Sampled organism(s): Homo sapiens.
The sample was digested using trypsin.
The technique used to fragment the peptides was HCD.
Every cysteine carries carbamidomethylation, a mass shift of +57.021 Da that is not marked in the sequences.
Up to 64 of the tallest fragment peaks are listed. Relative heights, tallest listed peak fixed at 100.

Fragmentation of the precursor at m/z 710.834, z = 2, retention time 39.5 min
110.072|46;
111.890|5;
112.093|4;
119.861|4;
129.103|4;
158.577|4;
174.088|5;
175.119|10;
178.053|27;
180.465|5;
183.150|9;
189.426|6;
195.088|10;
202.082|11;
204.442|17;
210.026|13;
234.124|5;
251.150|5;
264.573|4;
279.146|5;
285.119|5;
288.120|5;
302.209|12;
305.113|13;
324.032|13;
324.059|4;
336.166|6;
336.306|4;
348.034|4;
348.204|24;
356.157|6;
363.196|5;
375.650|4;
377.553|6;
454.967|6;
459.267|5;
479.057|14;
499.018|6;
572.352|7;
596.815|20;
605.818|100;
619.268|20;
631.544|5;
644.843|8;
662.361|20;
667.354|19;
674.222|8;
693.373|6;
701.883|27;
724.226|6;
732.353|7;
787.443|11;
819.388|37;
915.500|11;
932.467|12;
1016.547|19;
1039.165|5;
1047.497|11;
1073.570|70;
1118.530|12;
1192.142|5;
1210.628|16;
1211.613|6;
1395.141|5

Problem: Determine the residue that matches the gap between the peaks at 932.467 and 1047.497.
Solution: The difference is 115.030, which corresponds to aspartate (D), residue mass 115.027.

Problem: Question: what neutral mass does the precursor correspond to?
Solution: Mass (neutral) 1419.653 Da, computed as (m/z − 1.00728) × 2.

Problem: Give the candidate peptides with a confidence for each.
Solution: NSTADISIGEEER [99%]

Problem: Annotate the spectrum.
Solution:
174.088,a2
175.119,y1
202.082,b2
285.119,b3-H2O
356.157,b4-H2O
619.268,y5
732.353,y6
819.388,y7
932.467,y8
1047.497,y9
1118.530,y10

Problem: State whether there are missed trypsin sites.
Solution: Missed cleavages: none.